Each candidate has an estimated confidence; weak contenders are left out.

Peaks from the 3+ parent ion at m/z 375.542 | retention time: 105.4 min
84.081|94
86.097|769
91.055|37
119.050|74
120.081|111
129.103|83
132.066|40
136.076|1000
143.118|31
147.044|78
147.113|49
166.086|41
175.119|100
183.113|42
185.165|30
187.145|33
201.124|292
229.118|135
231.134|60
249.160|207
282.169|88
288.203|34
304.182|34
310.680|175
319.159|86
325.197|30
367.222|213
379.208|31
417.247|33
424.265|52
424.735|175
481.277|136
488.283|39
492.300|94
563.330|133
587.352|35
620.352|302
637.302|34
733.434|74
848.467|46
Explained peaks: [(147.113, "y(1)"), (563.330, "y(4)"), (282.169, "y(4) 2+"), (620.352, "y(5)"), (310.680, "y(5) 2+"), (733.434, "y(6)"), (367.222, "y(6) 2+"), (848.467, "y(7)"), (424.735, "y(7) 2+"), (481.277, "y(8) 2+"), (129.103, "y(1)-H2O"), (249.160, "a(2)"), (201.124, "internal LD-CO"), (229.118, "internal LD"), (84.081, "Imm-K-NH3"), (86.097, "Imm-L/I"), (136.076, "Imm-Y")]
Proposed peptide: YLDLGPYRK
Estimated confidence: 99%
Next best: -
Modified residues: none
Chemical formula: C53H81N13O14
Explained intensity: 77%
Backbone bonds with an ion: 6 of 8
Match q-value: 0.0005
Neutral mass: 1123.604 Da
Peptide ends: one end was not made by the enzyme
Order taken from the database: P6-R8

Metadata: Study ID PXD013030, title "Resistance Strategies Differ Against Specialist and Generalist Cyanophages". The sample: organism: Synechococcus; treatment: cyanophage infection. The peptides come from proteins digested with trypsin. Fragment spectra were generated by HCD and measured on Q Exactive.